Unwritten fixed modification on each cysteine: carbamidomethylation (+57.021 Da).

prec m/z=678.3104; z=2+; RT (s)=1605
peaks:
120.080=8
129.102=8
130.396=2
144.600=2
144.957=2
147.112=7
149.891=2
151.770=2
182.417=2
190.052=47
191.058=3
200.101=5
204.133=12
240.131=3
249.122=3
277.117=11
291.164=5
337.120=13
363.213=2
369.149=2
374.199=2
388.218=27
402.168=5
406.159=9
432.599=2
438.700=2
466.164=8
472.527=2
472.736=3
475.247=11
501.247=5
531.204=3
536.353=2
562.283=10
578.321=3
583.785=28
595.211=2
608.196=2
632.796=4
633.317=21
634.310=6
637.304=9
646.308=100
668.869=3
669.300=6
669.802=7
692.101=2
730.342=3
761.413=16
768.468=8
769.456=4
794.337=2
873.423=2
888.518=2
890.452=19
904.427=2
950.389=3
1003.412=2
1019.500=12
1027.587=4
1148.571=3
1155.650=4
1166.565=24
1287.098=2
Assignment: [Acetyl]-M[Oxidation]FEEKASSPSGK
Estimated probability: 0.99
PTMs: acetylation on the N-terminus and oxidation on M1
Formula: C57H90N14O22S
Monoisotopic mass: 1354.6075 Da
Mass error: -0.9 ppm
Backbone bonds with an ion: 11 of 11
Protein match: Threonine--tRNA ligase 1, cytoplasmic (TARS1, P26639)
Residues: 1-12
Precursor neutral mass: 1354.606 Da
Assigned peaks: 120.080 = imm. F, 129.102 = y1-H2O, 147.112 = y1, 190.052 = b1, 204.133 = y2, 249.122 = internal FE-CO, 277.117 = internal FE, 291.164 = y3, 337.120 = b2, 388.218 = y4, 406.159 = internal FEE, 466.164 = b3, 475.247 = y5, 501.247 = y10-H2O^2, 531.204 = b4-CH4SO, 562.283 = y6, 583.785 = y11^2, 595.211 = b4, 633.317 = y7, 646.308 = parent-CH4SO^2, 669.300 = parent-H2O^2, 669.802 = parent-NH3^2, 730.342 = b6-CH4SO, 761.413 = y8, 794.337 = b6, 873.423 = y9-NH3, 890.452 = y9, 950.389 = b8-H2O, 1019.500 = y10, 1148.571 = y11-H2O, 1166.565 = y11

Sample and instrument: The sample derives from Homo sapiens. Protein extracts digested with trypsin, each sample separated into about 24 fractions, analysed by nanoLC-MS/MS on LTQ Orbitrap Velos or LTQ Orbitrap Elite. The digesting enzyme was trypsin. Note that fragmentation was by HCD.